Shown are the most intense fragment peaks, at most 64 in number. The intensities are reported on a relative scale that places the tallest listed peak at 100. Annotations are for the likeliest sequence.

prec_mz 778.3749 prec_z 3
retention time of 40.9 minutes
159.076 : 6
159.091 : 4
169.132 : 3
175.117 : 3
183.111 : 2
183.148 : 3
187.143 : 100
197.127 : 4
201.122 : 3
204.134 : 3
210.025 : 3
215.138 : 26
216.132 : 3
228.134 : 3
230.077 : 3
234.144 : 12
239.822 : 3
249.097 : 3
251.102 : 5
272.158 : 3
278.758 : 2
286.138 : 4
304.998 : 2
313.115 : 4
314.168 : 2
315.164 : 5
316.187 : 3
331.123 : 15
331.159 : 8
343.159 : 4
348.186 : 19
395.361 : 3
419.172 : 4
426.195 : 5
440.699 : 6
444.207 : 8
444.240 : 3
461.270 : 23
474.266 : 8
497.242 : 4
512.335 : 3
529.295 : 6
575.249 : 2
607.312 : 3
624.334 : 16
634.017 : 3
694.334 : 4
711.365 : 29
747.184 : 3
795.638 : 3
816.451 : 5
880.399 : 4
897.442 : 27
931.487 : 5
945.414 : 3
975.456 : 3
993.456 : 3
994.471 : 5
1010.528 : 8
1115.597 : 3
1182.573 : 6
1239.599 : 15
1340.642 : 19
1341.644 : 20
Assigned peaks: 234.14 y2 | 348.19 y3 | 461.27 y4 | 624.33 y5 | 711.37 y6 | 897.44 y7 | 1010.53 y8 | 1182.57 y10 | 1239.60 y11 | 1340.64 y12 | 440.70 b8^2+ | 497.24 b9^2+ | 216.13 y2-H2O | 331.16 y3-NH3 | 444.24 y4-NH3 | 607.31 y5-NH3 | 694.33 y6-NH3 | 975.46 b9-H2O | 159.08 TG internal | 187.14 TL-CO internal | 197.13 TL-H2O internal | 215.14 TL internal | 228.13 LN internal | 230.08 GGD internal | 251.10 SY internal | 272.16 LTG internal | 286.14 GDL internal | 315.16 LNS internal | 316.19 TLT internal | 331.12 TGGD internal | 343.16 GGDL internal | 159.09 imm W | 1341.64 y12 iso1
Best candidate: MLM[Oxidation]DGSKTLTGGDLWSYLNSK, probability 60%; else M[Oxidation]LMDGSKTLTGGDLWSYLNSK, probability 40%
Protein match: Alcohol dehydrogenase, zinc-binding domain protein (Fjoh_0277, A5FNA0)
Organism: Flavobacterium johnsoniae
Measured neutral mass: 2332.103 Da
Apparently also in the isolation window: HEHTFLDLVQALDKVDGIER [z=3] - 175.12 y1 | 474.27 y4 | 816.45 y7 | 931.49 y8 | 1115.60 y10

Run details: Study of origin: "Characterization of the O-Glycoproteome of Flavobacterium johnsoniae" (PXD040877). Sample from Flavobacterium johnsoniae UW101. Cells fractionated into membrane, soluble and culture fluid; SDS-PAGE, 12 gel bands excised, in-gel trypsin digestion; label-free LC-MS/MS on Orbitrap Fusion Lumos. Conditions of this sample: strain: UW101; material: soluble fraction; extract: SDS-PAGE gel bands, trypsin digest. Enzymatic digestion was performed using trypsin. MS used: Orbitrap Fusion Lumos.